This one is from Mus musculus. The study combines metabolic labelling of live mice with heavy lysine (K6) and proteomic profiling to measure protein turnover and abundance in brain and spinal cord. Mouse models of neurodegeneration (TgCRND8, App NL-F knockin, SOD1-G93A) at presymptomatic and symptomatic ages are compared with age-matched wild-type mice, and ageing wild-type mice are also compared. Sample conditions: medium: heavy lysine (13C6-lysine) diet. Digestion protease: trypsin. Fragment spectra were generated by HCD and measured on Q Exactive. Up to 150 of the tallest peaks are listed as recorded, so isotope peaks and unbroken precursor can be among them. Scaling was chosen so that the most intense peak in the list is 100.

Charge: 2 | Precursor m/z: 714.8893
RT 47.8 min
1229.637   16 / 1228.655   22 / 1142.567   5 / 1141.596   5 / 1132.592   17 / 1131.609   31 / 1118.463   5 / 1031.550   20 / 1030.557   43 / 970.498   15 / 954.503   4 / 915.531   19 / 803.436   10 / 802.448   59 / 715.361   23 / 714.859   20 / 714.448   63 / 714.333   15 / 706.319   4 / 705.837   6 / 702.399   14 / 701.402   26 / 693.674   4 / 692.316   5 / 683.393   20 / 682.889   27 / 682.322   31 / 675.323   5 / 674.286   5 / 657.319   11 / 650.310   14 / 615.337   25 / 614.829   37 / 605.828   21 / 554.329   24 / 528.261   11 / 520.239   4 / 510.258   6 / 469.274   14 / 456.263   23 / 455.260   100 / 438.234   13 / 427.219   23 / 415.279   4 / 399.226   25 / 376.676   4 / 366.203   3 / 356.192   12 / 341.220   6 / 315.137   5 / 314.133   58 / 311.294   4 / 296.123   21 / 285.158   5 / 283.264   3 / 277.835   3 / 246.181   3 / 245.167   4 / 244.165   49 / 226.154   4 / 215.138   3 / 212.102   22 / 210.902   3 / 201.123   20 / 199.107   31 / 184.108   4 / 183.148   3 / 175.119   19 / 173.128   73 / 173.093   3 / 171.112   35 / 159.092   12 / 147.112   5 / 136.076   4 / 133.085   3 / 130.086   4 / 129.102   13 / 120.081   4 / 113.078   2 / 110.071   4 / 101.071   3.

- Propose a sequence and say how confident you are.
  SLPTDLTFVPNPK 99%

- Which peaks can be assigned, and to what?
  - 120.081: Imm-F
- 129.102: y1-H2O
- 130.086: y1-NH3
- 147.112: y1
- 171.112: internal-PT-CO
- 173.128: a2
- 184.108: internal-PN-CO
- 199.107: internal-PT
- 201.123: b2
- 212.102: internal-PN
- 215.138: internal-LT
- 226.154: y2-H2O
- 244.165: y2
- 245.167: y2 isotope
- 296.123: internal-PTD-H2O
- 314.133: internal-PTD
- 315.137: internal-PTD isotope
- 399.226: b4
- 427.219: internal-LPTD
- 438.234: y4-NH3
- 455.260: y4
- 456.263: y4 isotope
- 554.329: y5
- 605.828: y11-H2O^2
- 614.829: y11^2
- 701.402: y6
- 702.399: y6 isotope
- 802.448: y7
- 915.531: y8
- 1030.557: y9
- 1131.609: y10
- 1228.655: y11

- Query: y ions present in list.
  y1, y2, y4, y5, y6, y7, y8, y9, y10 and y11.